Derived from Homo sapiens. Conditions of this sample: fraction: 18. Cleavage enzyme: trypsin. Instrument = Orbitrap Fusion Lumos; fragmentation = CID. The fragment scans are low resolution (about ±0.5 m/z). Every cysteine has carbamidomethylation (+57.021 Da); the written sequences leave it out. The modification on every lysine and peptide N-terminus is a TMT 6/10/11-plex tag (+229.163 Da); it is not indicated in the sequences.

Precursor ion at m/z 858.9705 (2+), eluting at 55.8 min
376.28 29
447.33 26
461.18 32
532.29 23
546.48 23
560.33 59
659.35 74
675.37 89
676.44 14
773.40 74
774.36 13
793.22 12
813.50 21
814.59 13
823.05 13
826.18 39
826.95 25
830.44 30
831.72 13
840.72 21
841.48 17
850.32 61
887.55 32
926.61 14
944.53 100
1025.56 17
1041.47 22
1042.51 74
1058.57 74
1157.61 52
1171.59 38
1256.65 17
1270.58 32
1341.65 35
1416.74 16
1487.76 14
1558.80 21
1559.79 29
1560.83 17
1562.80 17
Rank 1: ACVVNGPDEVAK, probability 0.99
Chemical formula: C68[13C]8H127N17[15N]2O23S; Theoretical neutral mass: 1715.9282 Da; Precursor mass error: -1.0 ppm; Intensity explained: 82%; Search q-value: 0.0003; Protein match: Isoform 2 of F-box only protein 38 (FBXO38, Q6PIJ6-2); Protein's organism: Homo sapiens; Neutral mass: 1715.926 Da; Residues the ladder does not order: P7-D8
Fragment annotation: 944.53 y7+, 675.37 y4+, 773.40 b5+, 1058.57 y8+, 1042.51 b8+, 659.35 b4+, 850.32 parent-H2O++, 560.33 b3+, 1157.61 y9+, 1171.59 b9+, 1341.65 b11+, 461.18 b2+, 887.55 y6+, 1270.58 b10+, 830.44 b6+, 376.28 y1+, 447.33 y2+, 546.48 y3+, 532.29 a3+, 1041.47 y8-NH3+, 813.50 b6-NH3+, 1025.56 b8-NH3+, 1256.65 y10+, 1416.74 y11+, 676.44 y4+ iso1, 926.61 y7-H2O+, 814.59 b6-NH3+ iso1, 774.36 b5+ iso1